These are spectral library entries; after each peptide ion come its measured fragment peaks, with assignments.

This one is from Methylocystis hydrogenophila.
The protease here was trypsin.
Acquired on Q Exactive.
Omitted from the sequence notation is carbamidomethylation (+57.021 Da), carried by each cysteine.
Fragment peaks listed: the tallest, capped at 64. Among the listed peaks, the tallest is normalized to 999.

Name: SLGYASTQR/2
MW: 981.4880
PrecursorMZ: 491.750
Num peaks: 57
70.066 25
72.081 29
84.045 22 Imm-Q-NH3
84.081 34
86.097 179 Imm-L/I
87.056 49
101.071 37 Imm-Q
102.055 11
110.072 45
115.087 34
128.107 14
129.102 49
130.086 31
136.076 118 Imm-Y
143.082 25
147.113 54
158.093 12 y1-NH3
159.092 45
171.113 11 internal LG
173.129 999 a2
175.119 69 y1
189.087 17 internal ST
189.124 23
193.097 90 internal GY-CO
201.123 255 b2
217.082 19
221.092 44 internal GY
234.145 13
240.133 17 b3-H2O
258.145 129 b3
262.150 16
286.151 14 y2-NH3
288.203 12
289.206 12
292.129 17 internal GYA
303.178 15 y2
304.161 12
327.683 29
363.184 14 y6^2+
384.223 16
393.213 34
404.226 27 y3
453.229 20
474.234 26 b5-H2O
482.745 24 precursor-H2O^2+
483.233 76 precursor-NH3^2+
517.299 26
553.320 14
562.294 291 y5
595.285 15
654.357 35
668.347 29
725.358 98 y6
764.359 16
765.353 18 y7-NH3
782.379 694 y7
839.419 11
ID confidence: very strong, 99%